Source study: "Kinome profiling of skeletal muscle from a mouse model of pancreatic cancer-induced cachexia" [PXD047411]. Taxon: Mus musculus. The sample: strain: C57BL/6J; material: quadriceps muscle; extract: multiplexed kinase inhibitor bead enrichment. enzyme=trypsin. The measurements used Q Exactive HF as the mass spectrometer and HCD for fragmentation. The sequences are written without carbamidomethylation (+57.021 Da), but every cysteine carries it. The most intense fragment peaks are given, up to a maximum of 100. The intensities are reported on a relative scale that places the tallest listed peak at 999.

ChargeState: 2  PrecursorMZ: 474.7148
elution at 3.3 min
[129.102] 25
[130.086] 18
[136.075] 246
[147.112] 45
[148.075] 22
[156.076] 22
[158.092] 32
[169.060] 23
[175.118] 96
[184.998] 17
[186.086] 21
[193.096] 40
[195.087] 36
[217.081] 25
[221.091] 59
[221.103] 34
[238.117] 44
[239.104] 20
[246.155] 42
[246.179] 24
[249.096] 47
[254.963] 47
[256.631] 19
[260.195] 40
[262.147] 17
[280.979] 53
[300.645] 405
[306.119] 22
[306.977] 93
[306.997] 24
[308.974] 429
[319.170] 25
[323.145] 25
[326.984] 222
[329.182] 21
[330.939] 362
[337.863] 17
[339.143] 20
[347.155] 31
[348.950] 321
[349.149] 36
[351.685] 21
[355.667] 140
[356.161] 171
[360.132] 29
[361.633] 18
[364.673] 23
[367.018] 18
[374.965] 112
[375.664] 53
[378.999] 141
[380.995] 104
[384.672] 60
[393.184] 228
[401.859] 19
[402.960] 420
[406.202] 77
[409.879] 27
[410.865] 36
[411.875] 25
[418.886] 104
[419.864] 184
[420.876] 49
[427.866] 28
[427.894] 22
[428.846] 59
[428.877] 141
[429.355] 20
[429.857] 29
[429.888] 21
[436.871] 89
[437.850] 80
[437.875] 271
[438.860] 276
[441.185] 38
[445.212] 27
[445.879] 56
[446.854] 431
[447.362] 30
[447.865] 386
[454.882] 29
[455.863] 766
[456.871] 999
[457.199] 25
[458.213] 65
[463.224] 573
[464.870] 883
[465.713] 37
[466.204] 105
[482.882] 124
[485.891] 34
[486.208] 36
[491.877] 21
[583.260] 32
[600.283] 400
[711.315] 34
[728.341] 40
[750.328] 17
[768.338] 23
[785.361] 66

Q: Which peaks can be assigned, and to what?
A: 175.118 = y1 +R | 262.147 = y2 +S | 319.170 = y3 +G | 406.202 = y4 +S | 463.224 = y5 +G | 600.283 = y6 +H | 300.645 = y6++ | 728.341 = y7 +Q | 364.673 = y7++ | 785.361 = y8 +G | 393.184 = y8++ | 221.091 = b2 +YG | 349.149 = b3 +Q | 486.208 = b4 +H | 158.092 = y1-NH3 | 445.212 = y5-H2O | 583.260 = y6-NH3 | 711.315 = y7-NH3 | 355.667 = y7-H2O++ | 356.161 = y7-NH3++ | 768.338 = y8-NH3 | 384.672 = y8-NH3++ | 193.096 = a2 | 458.213 = a4 | 465.713 = p-H2O++ | 466.204 = p-NH3++ | 323.145 = internal-GQH | 136.075 = immonium Y

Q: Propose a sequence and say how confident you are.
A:
- YGQHGSGSR - 99%

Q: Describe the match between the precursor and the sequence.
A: Error -6.2 ppm vs. calculated m/z 474.7177.